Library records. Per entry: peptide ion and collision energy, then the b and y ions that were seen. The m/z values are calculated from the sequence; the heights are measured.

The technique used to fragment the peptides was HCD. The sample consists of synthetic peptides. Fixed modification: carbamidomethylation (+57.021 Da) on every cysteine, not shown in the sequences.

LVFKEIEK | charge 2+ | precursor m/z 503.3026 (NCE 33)
- 147.113 | 22.0 y1
- 213.160 | 29.0 b2
- 323.692 | 2.0 y5++
- 360.228 | 2.0 b3
- 389.239 | 17.0 y3
- 397.226 | 26.0 y6++
- 446.761 | 19.0 y7++
- 488.323 | 1.0 b4
- 518.282 | 34.0 y4
- 617.366 | 9.0 b5
- 646.377 | 30.0 y5
- 730.450 | 4.0 b6
- 793.445 | 100.0 y6
- 859.492 | 2.0 b7
- 892.514 | 17.0 y7

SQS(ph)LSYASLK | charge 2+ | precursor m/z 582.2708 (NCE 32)
- 147.113 | 34.0 y1
- 216.098 | 66.0 b2
- 260.197 | 19.0 y2
- 347.229 | 39.0 y3
- 383.096 | 8.0 b3
- 418.266 | 32.0 y4
- 538.755 | 2.0 y9++
- 581.329 | 40.0 y5
- 668.361 | 100.0 y6
- 781.445 | 54.0 y7
- 948.444 | 33.0 y8

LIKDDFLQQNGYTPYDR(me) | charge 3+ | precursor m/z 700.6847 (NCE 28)
- 189.135 | 18.0 y1
- 227.175 | 10.0 b2
- 282.642 | 22.0 y4++
- 304.162 | 2.0 y2
- 333.166 | 11.0 y5++
- 423.242 | 3.0 b7++
- 467.225 | 8.0 y3
- 470.297 | 2.0 b4
- 487.271 | 6.0 b8++
- 551.301 | 2.0 b9++
- 564.278 | 100.0 y4
- 585.324 | 6.0 b5
- 608.322 | 1.0 b10++
- 636.833 | 8.0 b11++
- 665.325 | 67.0 y5
- 732.393 | 25.0 b6
- 828.389 | 22.0 y6
- 845.477 | 21.0 b7
- 885.410 | 50.0 y7
- 937.439 | 8.0 y15++
- 973.535 | 13.0 b8
- 999.453 | 34.0 y8
- 1101.594 | 5.0 b9
- 1127.512 | 14.0 y9
- 1255.570 | 1.0 y10
- 1272.658 | 1.0 b11

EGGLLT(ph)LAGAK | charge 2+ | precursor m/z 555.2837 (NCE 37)
- 147.113 | 63.0 y1
- 187.071 | 6.0 b2
- 218.150 | 20.0 y2
- 244.093 | 32.0 b3
- 275.171 | 87.0 y3
- 346.208 | 100.0 y4
- 357.177 | 8.0 b4
- 459.293 | 55.0 y5
- 640.307 | 11.0 y6
- 753.391 | 15.0 y7
- 980.518 | 6.0 y10